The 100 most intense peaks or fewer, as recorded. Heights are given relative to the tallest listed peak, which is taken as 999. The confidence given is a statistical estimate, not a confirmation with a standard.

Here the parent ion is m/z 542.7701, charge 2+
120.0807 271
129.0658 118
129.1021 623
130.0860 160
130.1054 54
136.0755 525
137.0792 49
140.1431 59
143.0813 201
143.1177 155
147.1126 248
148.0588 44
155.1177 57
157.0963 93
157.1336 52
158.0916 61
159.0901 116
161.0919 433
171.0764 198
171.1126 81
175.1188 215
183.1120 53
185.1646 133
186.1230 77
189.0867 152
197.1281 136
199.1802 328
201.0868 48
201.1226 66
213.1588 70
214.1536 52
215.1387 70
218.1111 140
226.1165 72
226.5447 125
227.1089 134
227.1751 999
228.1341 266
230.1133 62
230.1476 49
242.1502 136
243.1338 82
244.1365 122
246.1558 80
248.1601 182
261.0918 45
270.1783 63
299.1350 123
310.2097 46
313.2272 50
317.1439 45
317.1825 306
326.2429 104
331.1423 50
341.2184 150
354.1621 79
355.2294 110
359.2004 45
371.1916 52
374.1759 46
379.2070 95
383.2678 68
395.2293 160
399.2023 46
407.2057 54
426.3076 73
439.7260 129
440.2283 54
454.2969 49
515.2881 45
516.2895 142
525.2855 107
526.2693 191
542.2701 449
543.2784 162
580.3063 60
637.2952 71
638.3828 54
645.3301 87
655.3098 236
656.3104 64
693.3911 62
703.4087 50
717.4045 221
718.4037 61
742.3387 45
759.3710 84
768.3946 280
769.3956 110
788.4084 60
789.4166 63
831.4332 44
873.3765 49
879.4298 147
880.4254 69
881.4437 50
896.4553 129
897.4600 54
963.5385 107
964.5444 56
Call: STQIEMFTK
How sure: near certain
Mods: none
Formula: C47H77N11O16S
Calculated mass: 1083.5270 Da
Precursor mass error: -1.3 ppm
Cleavages seen: 7 of 8
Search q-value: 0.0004
Protein: Thymidylate kinase (tmk, H9UC40)
Position in protein: 14-22
Stretches of unproven order: S1-T2
Peaks accounted for: 147.1126: y1, 248.1601: y2, 395.2293: y3, 526.2693: y4, 655.3098: y5, 768.3946: y6, 896.4553: y7, 189.0867: b2, 317.1439: b3, 129.1021: y1-H2O, 130.0860: y1-NH3, 230.1476: y2-H2O, 637.2952: y5-H2O, 879.4298: y7-NH3, 439.7260: y7-H2O^2+, 171.0764: b2-H2O, 299.1350: b3-H2O, 161.0919: a2, 371.1916: int(QIE), 374.1759: int(IEM), 120.0807: imm F, 130.1054: y1-H2O isotope, 440.2283: y7-H2O^2+ isotope, 656.3104: y5 isotope, 769.3956: y6 isotope, 880.4254: y7-NH3 isotope, 897.4600: y7 isotope

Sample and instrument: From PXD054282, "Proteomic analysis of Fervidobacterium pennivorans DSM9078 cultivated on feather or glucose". This one is from Fervidobacterium pennivorans DSM 9078. Conditions of this sample: strain: DSM 9078; genome: CP003260. The proteins underwent trypsin digestion. The peptides were measured on Orbitrap Exploris 480.